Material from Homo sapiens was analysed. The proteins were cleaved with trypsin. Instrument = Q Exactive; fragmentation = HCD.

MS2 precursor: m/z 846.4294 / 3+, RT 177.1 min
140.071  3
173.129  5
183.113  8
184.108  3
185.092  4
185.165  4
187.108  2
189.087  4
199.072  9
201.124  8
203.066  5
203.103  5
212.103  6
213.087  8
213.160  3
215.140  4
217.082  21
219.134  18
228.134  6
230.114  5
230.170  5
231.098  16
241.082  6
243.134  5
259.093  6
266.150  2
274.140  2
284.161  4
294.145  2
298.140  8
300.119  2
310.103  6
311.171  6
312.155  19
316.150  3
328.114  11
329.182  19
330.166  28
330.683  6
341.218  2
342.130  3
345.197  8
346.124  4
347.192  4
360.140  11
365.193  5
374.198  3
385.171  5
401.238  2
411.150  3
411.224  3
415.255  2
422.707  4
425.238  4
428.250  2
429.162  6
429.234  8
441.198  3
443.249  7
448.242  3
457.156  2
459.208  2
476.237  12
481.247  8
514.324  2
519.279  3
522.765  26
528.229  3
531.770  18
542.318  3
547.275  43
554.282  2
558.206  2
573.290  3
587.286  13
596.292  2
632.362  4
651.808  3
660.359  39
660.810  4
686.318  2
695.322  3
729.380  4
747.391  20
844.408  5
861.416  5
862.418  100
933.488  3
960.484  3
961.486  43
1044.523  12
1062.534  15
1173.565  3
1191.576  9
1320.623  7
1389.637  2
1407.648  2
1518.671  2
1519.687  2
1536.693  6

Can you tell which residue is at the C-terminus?
That is valine (V).

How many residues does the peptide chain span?
Peptide length = 21 residues.

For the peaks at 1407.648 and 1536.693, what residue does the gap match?
The match is glutamate (E): gap 129.045, residue mass 129.043.

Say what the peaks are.
862.418 (b6) | 547.275 (b3) | 961.486 (b7) | 660.359 (b4) | 330.166 (y3-NH3) | 217.082 (int ES) | 747.391 (b5) | 329.182 (y3-H2O) | 219.134 (y2) | 231.098 (int TE) | 1062.534 (b8) | 1044.523 (b8-H2O) | 476.237 (b2) | 328.114 (int EES-H2O) | 360.140 (int TEE) | 1191.576 (b9) | 199.072 (int ES-H2O) | 201.124 (y2-H2O) | 213.087 (int TE-H2O) | 429.234 (y4-NH3) | 345.197 (b1) | 298.140 (int LSD-H2O) | 443.249 (int SEII) | 1320.623 (b10) | 212.103 (int QT-H2O) | 259.093 (int EE) | 228.134 (int VQ) | 241.082 (int EE-H2O) | 1536.693 (b12) | 243.134 (int EI) | 844.408 (b6-H2O) | 203.103 (int TE-CO) | 230.170 (intact tag) | 203.066 (int SD) | 230.114 (int QT) | 729.380 (b5-H2O) | 346.124 (int EES) | 215.140 (int EI-CO) | 347.192 (y3) | 185.165 (int LV-CO) | 189.087 (int ES-CO) | 632.362 (a4) | 342.130 (int TEE-H2O) | 542.318 (y5-NH3) | 933.488 (a7) | 316.150 (int LSD) | 1173.565 (b9-H2O) | 448.242 (a2) | 213.160 (int LV) | 519.279 (a3) | 428.250 (y4-H2O) | 1389.637 (b11-H2O) | 459.208 (int VTEE) | 1407.648 (b11) | 341.218 (int LVQ) | 1518.671 (b12-H2O)

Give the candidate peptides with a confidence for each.
[TMT6plex]-DMALSDVTEESEIISELVQTV, probability 99%

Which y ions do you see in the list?
y2 and y3.

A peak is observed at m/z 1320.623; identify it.
m/z 1320.623 is identified as b10, representing the first 10 residues (DMALSDVTEE), charge 1+.

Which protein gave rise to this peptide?
Tissue alpha-L-fucosidase (FUCA1, P04066), residues 309 to 329.

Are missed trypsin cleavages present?
Zero missed sites.